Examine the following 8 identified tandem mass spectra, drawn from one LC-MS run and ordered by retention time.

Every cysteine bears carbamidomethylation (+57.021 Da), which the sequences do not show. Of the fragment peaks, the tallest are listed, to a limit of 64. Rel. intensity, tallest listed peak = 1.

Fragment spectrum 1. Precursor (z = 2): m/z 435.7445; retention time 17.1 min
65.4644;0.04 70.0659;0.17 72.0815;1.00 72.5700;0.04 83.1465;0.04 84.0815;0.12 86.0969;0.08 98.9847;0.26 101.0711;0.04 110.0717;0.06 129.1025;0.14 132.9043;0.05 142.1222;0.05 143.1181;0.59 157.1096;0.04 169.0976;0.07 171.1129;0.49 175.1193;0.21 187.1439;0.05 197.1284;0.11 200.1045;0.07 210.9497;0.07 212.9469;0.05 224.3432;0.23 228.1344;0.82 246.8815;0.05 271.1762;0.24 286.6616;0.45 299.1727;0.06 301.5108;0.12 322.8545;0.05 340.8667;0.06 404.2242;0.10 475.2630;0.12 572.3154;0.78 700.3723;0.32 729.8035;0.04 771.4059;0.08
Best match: VAGAPATGAR (prob. 99%)
Modified residues: none
Cleavages seen: 7 of 9
Ion assignments: 70.07: Imm-P | 72.08: Imm-V | 143.12: a2 | 157.11: y1-H2O | 169.10: AP internal | 171.11: b2 | 175.12: y1 | 200.10: AGA internal | 228.13: b3 | 271.18: a4 | 286.66: y6++ | 299.17: b4 | 404.22: y4 | 475.26: y5 | 572.32: y6 | 700.37: y8 | 771.41: y9

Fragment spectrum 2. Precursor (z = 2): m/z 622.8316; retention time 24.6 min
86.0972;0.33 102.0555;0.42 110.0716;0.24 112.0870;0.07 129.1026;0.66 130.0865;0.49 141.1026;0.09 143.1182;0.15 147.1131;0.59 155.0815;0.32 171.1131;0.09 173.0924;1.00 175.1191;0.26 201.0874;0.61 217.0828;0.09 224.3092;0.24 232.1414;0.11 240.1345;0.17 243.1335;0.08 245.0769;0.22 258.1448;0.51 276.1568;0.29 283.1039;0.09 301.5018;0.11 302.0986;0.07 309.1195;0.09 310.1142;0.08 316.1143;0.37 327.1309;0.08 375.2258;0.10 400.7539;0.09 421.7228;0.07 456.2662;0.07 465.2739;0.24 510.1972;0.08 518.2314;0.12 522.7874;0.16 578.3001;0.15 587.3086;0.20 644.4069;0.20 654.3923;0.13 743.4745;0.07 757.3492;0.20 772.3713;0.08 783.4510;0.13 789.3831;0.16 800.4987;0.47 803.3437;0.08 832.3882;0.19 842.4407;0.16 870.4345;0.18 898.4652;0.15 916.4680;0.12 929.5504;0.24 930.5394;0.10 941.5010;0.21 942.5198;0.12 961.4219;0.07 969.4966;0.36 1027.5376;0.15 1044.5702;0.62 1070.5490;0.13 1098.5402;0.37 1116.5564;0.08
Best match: AEDEGVRIVEK (prob. 99%)
Modified residues: none
Cleavages seen: 10 of 10
Ion assignments: 86.10: Imm-L/I | 102.06: Imm-E | 112.09: Imm-R-NH3 | 129.10: y1-H2O | 130.09: y1-NH3 | 147.11: y1 | 173.09: a2 | 201.09: b2 | 217.08: ED-CO internal | 245.08: ED internal | 258.14: y2-H2O | 276.16: y2 | 302.10: DEG internal | 316.11: b3 | 375.23: y3 | 400.75: y7++ | 456.27: y8-H2O++ | 465.27: y8++ | 522.79: y9++ | 578.30: y10-H2O++ | 587.31: y10++ | 644.41: y5 | 743.47: y6 | 757.35: b7 | 800.50: y7 | 842.44: a8 | 870.43: b8 | 929.55: y8 | 941.50: a9 | 969.50: b9 | 1027.54: y9-NH3 | 1044.57: y9 | 1070.55: a10 | 1098.54: b10

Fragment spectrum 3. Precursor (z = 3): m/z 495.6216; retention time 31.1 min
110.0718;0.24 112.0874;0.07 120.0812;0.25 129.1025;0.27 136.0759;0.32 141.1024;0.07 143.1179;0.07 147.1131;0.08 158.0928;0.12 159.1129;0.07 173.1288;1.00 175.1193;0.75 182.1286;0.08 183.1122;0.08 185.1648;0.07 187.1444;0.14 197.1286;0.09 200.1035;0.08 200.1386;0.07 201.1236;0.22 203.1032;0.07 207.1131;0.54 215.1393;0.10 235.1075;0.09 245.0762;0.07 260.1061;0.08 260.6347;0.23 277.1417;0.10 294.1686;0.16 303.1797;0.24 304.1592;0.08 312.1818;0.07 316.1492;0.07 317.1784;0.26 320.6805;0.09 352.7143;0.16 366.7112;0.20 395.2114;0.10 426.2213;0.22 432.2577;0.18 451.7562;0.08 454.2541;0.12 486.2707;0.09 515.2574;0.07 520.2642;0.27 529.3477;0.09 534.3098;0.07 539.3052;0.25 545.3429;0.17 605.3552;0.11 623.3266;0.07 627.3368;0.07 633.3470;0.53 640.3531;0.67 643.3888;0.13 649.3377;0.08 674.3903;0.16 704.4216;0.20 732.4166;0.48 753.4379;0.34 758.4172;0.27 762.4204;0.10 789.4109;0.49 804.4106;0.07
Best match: HRPELVITLNHR (prob. 99%)
Modified residues: none
Cleavages seen: 9 of 11
Protein's organism: Streptomyces peucetius
Ion assignments: 110.07: Imm-H | 112.09: Imm-R-NH3 | 158.09: y1-NH3 | 175.12: y1 | 187.14: IT-CO internal | 197.13: IT-H2O internal | 215.14: IT internal | 260.63: b4++ | 277.14: b2-NH3 | 294.17: b2 | 312.18: y2 | 317.18: b5++ | 320.68: y5++ | 366.71: b6++ | 426.22: y3 | 520.26: b4 | 539.31: y4 | 605.36: a5 | 623.33: y5-NH3 | 633.35: b5 | 640.35: y5 | 704.42: a6 | 732.42: b6 | 753.44: y6

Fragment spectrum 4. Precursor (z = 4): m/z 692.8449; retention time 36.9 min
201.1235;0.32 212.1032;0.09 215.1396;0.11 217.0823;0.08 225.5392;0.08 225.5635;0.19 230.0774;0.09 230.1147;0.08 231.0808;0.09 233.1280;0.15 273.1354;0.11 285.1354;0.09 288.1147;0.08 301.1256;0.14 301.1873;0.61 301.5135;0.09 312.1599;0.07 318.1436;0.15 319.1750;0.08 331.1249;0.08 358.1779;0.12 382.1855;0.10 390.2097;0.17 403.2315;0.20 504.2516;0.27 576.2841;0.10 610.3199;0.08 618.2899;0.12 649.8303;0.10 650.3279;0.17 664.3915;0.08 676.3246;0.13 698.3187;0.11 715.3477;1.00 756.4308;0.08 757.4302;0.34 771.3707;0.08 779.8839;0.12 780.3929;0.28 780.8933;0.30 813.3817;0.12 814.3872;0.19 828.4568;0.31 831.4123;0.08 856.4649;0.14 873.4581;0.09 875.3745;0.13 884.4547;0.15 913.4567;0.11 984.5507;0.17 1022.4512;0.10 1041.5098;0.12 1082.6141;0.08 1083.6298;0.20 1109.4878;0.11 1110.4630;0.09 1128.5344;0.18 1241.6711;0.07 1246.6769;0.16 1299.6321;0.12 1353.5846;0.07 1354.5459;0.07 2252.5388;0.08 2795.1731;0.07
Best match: VTITDSAGKTVLTKDESFCPNNASGR (prob. 90%)
Modified residues: only the fixed ones
Cleavages seen: 10 of 25
Ion assignments: 201.12: b2 | 319.18: y3 | 331.12: DSAG internal | 358.18: y7++ | 390.21: y4 | 504.25: y5 | 618.29: y6 | 698.32: y7-NH3 | 715.35: y7 | 873.46: b9 | 875.37: y8 | 1022.45: y9 | 1109.49: y10

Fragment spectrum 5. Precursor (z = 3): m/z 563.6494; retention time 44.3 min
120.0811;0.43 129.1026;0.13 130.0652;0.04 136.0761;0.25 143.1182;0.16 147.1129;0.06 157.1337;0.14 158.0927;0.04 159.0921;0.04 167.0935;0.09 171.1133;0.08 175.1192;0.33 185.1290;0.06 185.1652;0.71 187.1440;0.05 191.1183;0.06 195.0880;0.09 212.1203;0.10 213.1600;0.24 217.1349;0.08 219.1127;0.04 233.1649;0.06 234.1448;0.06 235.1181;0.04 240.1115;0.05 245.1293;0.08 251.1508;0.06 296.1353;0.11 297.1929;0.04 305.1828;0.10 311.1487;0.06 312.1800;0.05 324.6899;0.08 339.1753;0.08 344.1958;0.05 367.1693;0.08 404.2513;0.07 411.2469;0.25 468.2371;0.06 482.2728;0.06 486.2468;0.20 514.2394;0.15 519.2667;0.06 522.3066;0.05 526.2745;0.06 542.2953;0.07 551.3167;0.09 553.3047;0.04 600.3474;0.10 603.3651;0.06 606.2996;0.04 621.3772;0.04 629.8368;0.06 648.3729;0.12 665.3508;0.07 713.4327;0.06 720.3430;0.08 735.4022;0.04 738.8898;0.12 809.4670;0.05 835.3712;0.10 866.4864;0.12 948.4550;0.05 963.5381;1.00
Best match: VLFATGHPGGLLDVHR (prob. 99%)
Modified residues: none
Cleavages seen: 10 of 15
Protein's organism: Streptomyces peucetius
Ion assignments: 120.08: Imm-F | 158.09: y1-NH3 | 167.09: GH-CO internal | 175.12: y1 | 185.17: a2 | 191.12: FA-CO internal | 195.09: GH internal | 213.16: b2 | 219.11: FA internal | 235.12: HP internal | 296.14: TGH internal | 312.18: y2 | 411.25: y3 | 482.27: y9++ | 526.27: y4 | 629.84: y12++ | 665.35: y13++ | 738.89: y14++ | 809.47: y7 | 866.49: y8 | 963.54: y9
Likely also present: VASQGVVVIDNSSAWR (3+, m/z 563.30): 171.11: b2 | 519.27: y4 | 542.30: b6 | 606.30: y5 | 720.34: y6 | 835.37: y7 | 948.46: y8

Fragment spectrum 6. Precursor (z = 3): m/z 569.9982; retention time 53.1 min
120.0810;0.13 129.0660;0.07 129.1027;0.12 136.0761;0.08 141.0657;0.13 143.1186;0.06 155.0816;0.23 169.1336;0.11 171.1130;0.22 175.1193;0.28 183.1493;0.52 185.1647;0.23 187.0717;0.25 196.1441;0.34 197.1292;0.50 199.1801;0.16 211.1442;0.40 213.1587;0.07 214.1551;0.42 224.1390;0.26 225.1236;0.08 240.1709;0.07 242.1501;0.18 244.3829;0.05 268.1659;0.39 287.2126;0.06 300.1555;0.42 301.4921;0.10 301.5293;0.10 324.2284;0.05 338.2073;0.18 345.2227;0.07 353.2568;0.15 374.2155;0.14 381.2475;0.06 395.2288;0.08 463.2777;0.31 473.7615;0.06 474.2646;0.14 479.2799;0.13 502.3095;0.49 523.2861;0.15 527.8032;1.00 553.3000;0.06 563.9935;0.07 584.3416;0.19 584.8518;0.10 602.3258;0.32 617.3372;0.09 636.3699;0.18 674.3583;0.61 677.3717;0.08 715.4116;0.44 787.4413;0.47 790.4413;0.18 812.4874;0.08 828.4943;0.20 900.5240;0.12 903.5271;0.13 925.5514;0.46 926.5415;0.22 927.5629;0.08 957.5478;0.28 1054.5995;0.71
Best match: QLLGELPGLIGDKAQR (prob. 99%)
Modified residues: none
Cleavages seen: 12 of 15
Ion assignments: 143.12: LG-CO internal | 155.08: PG internal | 171.11: LG internal | 175.12: y1 | 183.15: LP-CO internal | 187.07: GE internal | 211.14: LP internal | 214.16: a2 | 224.14: b2-H2O | 225.12: b2-NH3 | 242.15: b2 | 268.17: LPG internal | 300.16: LGE internal | 338.21: b3-NH3 | 374.22: y3 | 381.25: LPGL internal | 395.23: b4-NH3 | 479.28: y9++ | 502.31: y4 | 523.29: b5-H2O | 527.80: y10++ | 553.30: PGLIGD internal | 563.99: precursor-H2O+++ | 584.34: y11++ | 617.34: y5 | 636.37: b6-H2O | 674.36: y6 | 677.37: y13++ | 787.44: y7 | 790.44: b8-H2O | 900.52: y8 | 903.53: b9-H2O | 957.55: y9 | 1054.60: y10
Likely also present: IVPLLQEVAR (2+, m/z 569.36): 213.16: b2 | 345.22: y3 | 474.26: y4 | 602.33: y5 | 715.41: y6 | 828.49: y7 | 925.55: y8

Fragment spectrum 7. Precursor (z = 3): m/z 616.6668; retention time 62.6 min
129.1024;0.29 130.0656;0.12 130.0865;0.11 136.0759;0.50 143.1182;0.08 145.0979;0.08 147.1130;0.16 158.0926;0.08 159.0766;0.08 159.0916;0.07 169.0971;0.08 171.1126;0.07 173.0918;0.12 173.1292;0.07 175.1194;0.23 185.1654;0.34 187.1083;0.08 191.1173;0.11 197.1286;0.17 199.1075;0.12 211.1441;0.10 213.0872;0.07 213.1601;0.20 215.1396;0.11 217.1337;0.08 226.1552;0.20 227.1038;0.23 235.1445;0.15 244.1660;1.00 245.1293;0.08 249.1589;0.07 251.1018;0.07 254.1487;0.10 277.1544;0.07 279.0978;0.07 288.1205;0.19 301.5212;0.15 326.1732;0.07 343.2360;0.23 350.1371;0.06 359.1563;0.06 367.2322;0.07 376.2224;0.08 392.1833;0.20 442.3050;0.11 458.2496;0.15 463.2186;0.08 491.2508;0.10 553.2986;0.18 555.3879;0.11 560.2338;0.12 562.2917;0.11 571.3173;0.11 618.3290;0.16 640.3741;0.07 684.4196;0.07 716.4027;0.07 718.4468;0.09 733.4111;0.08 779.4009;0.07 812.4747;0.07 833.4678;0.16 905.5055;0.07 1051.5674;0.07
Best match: VLTADAPEFADYLVVPK (prob. 99%)
Modified residues: none
Cleavages seen: 10 of 16
Protein's organism: Streptomyces peucetius
Ion assignments: 129.10: y1-H2O | 130.09: y1-NH3 | 136.08: Imm-Y | 145.10: TA-CO internal | 147.11: y1 | 169.10: AP internal | 173.09: TA internal | 185.17: a2 | 197.13: VP internal | 199.11: PE-CO internal | 213.16: b2 | 215.14: LT internal | 226.16: y2-H2O | 227.10: PE internal | 244.17: y2 | 249.16: YL-CO internal | 251.10: DY-CO internal | 277.15: YL internal | 279.10: DY internal | 288.12: TAD internal | 343.24: y3 | 350.14: ADY internal | 359.16: TADA internal | 367.23: b4-H2O | 376.22: YLV internal | 392.18: DYL internal | 442.31: y4 | 463.22: ADYL internal | 491.25: DYLV internal | 553.30: b6-H2O | 555.39: y5 | 560.23: PEFAD internal | 571.32: b6 | 718.45: y6 | 779.40: b8-H2O | 833.47: y7 | 1051.57: y9

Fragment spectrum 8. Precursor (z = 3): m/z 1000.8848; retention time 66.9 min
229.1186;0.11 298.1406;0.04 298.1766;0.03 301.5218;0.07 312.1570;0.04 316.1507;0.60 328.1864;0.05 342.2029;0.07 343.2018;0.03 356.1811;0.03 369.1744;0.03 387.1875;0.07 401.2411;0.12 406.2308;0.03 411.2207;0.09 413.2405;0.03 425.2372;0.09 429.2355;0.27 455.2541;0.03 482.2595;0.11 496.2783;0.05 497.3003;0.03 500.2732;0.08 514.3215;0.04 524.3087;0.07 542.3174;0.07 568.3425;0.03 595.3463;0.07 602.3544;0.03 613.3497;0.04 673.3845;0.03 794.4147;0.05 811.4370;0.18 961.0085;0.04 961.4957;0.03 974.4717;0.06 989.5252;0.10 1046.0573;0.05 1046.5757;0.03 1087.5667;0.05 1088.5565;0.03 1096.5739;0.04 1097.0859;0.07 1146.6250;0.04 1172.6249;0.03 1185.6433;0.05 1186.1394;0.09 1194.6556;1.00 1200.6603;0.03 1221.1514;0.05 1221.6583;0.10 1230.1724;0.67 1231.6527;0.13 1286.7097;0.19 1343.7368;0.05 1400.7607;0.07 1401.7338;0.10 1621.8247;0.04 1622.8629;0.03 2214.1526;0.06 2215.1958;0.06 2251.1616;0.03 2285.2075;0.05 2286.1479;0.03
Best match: TVDLIAPVTIGALDLIASGRTEFTKQDR (prob. 90%)
Modified residues: none
Cleavages seen: 11 of 27
Ion assignments: 229.12: DL internal | 298.14: b3-H2O | 298.18: PVT internal | 316.15: b3 | 328.19: VDL internal | 342.20: DLI internal | 401.24: a4 | 411.22: b4-H2O | 413.24: DLIA internal | 429.24: b4 | 514.32: a5 | 524.31: b5-H2O | 542.32: b5 | 595.35: b6-H2O | 613.35: b6 | 794.41: y6 | 811.44: y14++ | 961.01: y17++ | 989.53: y18++ | 1046.06: y19++ | 1087.57: y20-H2O++ | 1096.57: y20++ | 1185.64: y22-H2O++ | 1186.14: y22-NH3++ | 1194.66: y22++ | 1221.15: y23-H2O++ | 1221.66: y23-NH3++ | 1230.17: y23++ | 1286.71: y24++ | 1400.76: y26++

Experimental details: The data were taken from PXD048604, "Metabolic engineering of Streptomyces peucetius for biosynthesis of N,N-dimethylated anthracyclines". Sample species: Streptomyces peucetius subsp. caesius. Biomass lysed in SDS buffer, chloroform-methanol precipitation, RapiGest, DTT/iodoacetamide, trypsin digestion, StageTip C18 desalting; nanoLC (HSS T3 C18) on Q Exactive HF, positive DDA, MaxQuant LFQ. Digestion: trypsin. Setup: Q Exactive HF, HCD.